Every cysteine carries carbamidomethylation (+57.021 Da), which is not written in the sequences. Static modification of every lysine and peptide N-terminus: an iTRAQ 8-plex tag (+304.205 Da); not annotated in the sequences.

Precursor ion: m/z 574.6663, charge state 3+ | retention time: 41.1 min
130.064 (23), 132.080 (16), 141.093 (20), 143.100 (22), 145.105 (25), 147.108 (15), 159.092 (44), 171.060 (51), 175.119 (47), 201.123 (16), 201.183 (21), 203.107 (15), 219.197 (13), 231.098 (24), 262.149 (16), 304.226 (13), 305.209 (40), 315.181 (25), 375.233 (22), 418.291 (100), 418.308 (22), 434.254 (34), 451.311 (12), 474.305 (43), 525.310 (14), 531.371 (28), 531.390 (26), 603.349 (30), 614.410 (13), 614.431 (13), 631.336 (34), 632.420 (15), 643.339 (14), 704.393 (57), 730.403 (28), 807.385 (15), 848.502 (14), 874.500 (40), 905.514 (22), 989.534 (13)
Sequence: ILTTDGLTEVISR - 0.99
Modifications: only the fixed ones
Chemical formula: C68[13C]7H132N19[15N]O25
Mass error: -6.2 ppm
Share of listed intensity explained: 47%
Bond coverage: 12 of 12
Source protein: Small ribosomal subunit protein bS21m (Mrps21, P58059)
Position in protein: 29-41
Organism: Mus musculus
Precursor neutral mass: 1720.977 Da
Labelled peaks:
130.064 23 unknown
132.080 16 unknown
141.093 20 unknown
143.100 22 unknown
145.105 25 unknown
147.108 15 unknown
159.092 44 unknown
171.060 51 unknown
175.119 47 y1
201.123 16 internal IS
201.183 21 unknown
203.107 15 unknown
219.197 13 unknown
231.098 24 internal TE
262.149 16 y2
304.226 13 unknown
305.209 40 unknown
315.181 25 unknown
375.233 22 y3
418.291 100 b1
418.308 22 unknown
434.254 34 unknown
451.311 12 unknown
474.305 43 y4
525.310 14 unknown
531.371 28 unknown
531.390 26 b2
603.349 30 y5
614.410 13 b3-H2O
614.431 13 unknown
631.336 34 unknown
632.420 15 b3
643.339 14 unknown
704.393 57 y6
730.403 28 unknown
807.385 15 unknown
848.502 14 b5
874.500 40 y8
905.514 22 b6
989.534 13 y9

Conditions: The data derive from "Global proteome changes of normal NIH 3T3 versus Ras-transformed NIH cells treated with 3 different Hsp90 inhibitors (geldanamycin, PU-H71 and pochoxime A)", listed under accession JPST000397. The origin of the sample is Mus musculus. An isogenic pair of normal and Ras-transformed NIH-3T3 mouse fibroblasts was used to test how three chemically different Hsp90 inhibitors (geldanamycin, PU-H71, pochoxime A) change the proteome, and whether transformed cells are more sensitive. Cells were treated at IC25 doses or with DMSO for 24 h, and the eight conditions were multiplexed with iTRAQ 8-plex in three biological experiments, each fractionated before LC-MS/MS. Cell pellets after 24 h inhibitor or DMSO treatment; tryptic digestion, iTRAQ 8-plex labelling, peptide fractionation, LC-MS/MS on TripleTOF 5600, quantification with ProteinPilot. Cleavage enzyme: trypsin. Data were collected on TripleTOF 5600.